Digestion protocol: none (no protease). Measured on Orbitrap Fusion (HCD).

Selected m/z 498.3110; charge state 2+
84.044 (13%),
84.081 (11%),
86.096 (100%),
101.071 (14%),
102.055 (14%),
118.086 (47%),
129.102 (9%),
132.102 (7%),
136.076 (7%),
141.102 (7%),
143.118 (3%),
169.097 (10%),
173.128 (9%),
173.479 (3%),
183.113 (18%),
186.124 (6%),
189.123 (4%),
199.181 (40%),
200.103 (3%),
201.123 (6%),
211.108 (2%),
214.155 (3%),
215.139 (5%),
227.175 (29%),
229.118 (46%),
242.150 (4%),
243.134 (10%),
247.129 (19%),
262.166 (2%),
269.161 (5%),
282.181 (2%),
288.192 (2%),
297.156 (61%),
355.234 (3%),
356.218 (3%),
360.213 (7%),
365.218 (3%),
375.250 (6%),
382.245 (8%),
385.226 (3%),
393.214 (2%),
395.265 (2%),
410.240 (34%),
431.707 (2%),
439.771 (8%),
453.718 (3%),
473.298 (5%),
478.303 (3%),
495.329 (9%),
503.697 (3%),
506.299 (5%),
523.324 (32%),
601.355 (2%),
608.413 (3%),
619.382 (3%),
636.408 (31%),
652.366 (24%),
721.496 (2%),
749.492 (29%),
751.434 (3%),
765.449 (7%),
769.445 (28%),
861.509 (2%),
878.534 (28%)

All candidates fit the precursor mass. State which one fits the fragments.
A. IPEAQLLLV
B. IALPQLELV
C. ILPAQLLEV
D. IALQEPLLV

Answer: C
Matched b and y ion counts: 4 for A, 9 for B, 12 for C and 4 for D.

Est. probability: 99%
What each peak is:
118.086  y(1)
247.129  y(2)
360.213  y(3)
473.298  y(4)
601.355  y(5)
769.445  y(7)
227.175  b(2)
395.265  b(4)
523.324  b(5)
636.408  b(6)
749.492  b(7)
878.534  b(8)
229.118  y(2)-H2O
751.434  y(7)-H2O
506.299  b(5)-NH3
619.382  b(6)-NH3
861.509  b(8)-NH3
199.181  a(2)
495.329  a(5)
608.413  a(6)
721.496  a(7)
141.102  int PA-CO
169.097  int PA
200.103  int AQ
214.155  int QL-CO
215.139  int LE-CO
242.150  int QL
243.134  int LE
282.181  int LPA
297.156  int PAQ
355.234  int QLL
356.218  int LLE
410.240  int LPAQ
652.366  int PAQLLE
84.044  imm(E-H2O)
86.096  imm(L/I)
101.071  imm(Q)
102.055  imm(E)